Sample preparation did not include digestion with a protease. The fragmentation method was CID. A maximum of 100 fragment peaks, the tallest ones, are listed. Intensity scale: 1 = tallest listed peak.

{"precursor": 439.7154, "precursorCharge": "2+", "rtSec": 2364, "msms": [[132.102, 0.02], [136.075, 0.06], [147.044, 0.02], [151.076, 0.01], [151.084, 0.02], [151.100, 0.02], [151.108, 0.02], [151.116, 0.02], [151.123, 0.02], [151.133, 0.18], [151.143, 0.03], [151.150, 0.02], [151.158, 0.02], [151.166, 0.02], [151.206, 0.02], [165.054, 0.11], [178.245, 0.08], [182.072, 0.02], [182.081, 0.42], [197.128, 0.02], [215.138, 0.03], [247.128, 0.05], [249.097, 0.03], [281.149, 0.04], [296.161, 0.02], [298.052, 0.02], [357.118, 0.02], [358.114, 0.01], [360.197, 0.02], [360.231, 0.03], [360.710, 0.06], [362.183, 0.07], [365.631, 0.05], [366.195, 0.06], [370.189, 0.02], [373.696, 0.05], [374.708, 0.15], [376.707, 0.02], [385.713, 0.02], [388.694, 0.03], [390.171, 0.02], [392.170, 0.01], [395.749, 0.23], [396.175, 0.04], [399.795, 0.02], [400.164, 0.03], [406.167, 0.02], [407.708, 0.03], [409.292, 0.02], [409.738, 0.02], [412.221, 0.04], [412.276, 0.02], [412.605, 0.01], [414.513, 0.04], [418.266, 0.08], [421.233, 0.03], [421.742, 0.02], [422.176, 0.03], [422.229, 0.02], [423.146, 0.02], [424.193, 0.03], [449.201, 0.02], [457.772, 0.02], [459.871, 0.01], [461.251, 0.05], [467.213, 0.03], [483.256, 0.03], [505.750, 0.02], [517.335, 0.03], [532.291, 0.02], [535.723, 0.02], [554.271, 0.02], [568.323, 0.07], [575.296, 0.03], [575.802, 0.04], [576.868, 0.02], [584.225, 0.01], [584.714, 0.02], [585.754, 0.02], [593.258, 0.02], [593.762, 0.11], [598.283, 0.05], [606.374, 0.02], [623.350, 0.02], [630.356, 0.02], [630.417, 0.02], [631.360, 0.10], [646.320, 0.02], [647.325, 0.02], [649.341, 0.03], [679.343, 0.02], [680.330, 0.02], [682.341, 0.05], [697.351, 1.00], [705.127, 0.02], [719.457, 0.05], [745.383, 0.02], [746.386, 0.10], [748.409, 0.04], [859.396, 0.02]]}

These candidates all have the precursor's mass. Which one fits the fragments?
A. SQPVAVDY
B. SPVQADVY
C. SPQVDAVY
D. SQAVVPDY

Result: B, SPVQADVY.

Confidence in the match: highly likely, 90%
Assigned peaks: imm(Y) (136.075) | y1 (182.081) | y2 (281.149) | y3 (396.175) | b4 (412.221) | y4-H2O (449.201) | y4 (467.213) | b5 (483.256) | b6 (598.283) | b7-H2O (679.343) | b7-NH3 (680.330) | b7 (697.351)